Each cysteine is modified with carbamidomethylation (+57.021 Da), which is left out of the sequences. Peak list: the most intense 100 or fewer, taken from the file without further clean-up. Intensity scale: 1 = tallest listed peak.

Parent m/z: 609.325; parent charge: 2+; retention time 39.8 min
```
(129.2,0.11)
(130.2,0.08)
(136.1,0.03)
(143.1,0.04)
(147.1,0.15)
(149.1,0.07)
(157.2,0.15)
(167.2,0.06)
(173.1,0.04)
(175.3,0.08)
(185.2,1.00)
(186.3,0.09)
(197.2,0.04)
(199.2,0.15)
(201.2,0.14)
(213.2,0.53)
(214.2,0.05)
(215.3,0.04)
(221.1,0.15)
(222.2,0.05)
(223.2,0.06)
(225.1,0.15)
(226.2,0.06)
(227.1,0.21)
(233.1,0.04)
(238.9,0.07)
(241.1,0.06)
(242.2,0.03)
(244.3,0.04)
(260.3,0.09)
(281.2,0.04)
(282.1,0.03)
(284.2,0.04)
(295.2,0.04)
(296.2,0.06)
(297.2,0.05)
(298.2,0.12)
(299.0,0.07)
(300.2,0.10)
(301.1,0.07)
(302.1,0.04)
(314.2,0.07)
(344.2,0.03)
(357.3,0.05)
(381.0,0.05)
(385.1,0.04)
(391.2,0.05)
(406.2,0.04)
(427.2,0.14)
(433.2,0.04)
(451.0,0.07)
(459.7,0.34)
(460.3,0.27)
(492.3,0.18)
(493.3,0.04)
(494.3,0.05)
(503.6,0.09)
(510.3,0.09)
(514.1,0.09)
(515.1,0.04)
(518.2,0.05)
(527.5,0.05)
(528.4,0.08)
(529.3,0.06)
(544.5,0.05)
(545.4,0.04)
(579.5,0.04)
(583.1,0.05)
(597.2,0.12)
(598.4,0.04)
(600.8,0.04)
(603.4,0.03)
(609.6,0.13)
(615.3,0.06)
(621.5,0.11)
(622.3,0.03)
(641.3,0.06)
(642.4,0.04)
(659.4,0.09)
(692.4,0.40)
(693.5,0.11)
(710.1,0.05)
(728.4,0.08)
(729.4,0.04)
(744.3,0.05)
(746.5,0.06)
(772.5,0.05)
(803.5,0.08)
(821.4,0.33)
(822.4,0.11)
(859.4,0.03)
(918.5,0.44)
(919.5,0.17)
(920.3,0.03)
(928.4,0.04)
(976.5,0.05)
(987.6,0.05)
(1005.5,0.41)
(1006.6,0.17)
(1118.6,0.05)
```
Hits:
1. VLSPEAETMLK 99%
Mods: none | Chemical formula: C53H92N12O18S | Calculated monoisotopic mass: 1216.6373 Da | Observed mass: 1216.635 Da
Annotated peaks: a2 185.2, b2 213.2, y8 918.5, y9 1005.5, y6 692.4, y8^2 459.7, y7 821.4, y4 492.3, y9+i 1006.6, y8+i 919.5, y1 147.1, y5 621.5, y7+i 822.4, y6+i 693.5, y1-H2O 129.2, b3 300.2, y2 260.3, y9^2 503.6, y7-H2O 803.5, y3 391.2, y10 1118.6, y9-H2O 987.6, b6-H2O 579.5, y4+i 493.3, y5-H2O 603.4, y5+i 622.3

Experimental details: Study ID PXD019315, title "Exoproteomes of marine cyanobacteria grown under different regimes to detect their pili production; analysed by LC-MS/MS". Taxon: Synechococcus sp. Conditions of this sample: strain: WH7803; genotype: wild type; medium: ASW medium. The digest was prepared with trypsin. The peptide ions were fragmented by HCD; the mass spectrometer was Orbitrap Fusion. MS2 resolution: low (0.5 m/z tolerance).